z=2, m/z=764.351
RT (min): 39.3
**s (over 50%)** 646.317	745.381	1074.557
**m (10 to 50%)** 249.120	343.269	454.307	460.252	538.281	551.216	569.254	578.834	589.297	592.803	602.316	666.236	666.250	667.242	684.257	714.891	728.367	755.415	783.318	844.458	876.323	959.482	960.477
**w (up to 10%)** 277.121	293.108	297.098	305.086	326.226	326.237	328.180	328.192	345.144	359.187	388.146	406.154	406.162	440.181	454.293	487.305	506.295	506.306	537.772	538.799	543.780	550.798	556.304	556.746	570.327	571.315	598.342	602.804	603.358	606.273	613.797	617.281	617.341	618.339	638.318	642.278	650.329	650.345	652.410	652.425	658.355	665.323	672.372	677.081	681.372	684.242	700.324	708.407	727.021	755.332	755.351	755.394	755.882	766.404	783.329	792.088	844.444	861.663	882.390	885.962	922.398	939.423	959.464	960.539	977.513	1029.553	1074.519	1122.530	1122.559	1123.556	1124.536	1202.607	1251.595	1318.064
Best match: EFEYDVVGEAANGK
ID confidence: almost certain
Cleavages seen: 8 of 13; Protein: Protein-glutamate methylesterase/protein-glutamine glutaminase (NEF87_000977, A0ABY6HQL8); Location: 24-37; Organism: Candidatus Lokiarchaeum; Order taken from the database: E1-F2, A10-K14
Fragment matches: y7 at 646.317 | y8 at 745.381 | y5 at 460.252 | b5-18 at 666.236 | b6 at 783.318 | b5 at 684.257 | y6 at 589.297 | y9 at 844.458 | a2 at 249.120 | y10 at 959.482 | y8-17 at 728.367 | b4-18 at 551.216 | y12 at 1251.595 | b2 at 277.121 | y11 at 1122.530 | b3 at 406.162 | internal-FEY at 440.181 | a6 at 755.332 | y12-18^2+ at 617.281 | b7 at 882.390 | p-18^2+ at 755.351 | b8 at 939.423 | b3-18 at 388.146

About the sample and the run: Sampled organism(s): Candidatus Lokiarchaeum ossiferum. Experimental condition: material: formaldehyde-crosslinked cell lysate; treatment: IgG beads (control); extract: immunoprecipitation, on-bead digest. Peptides were generated by digestion with trypsin. MS instrument: timsTOF HT.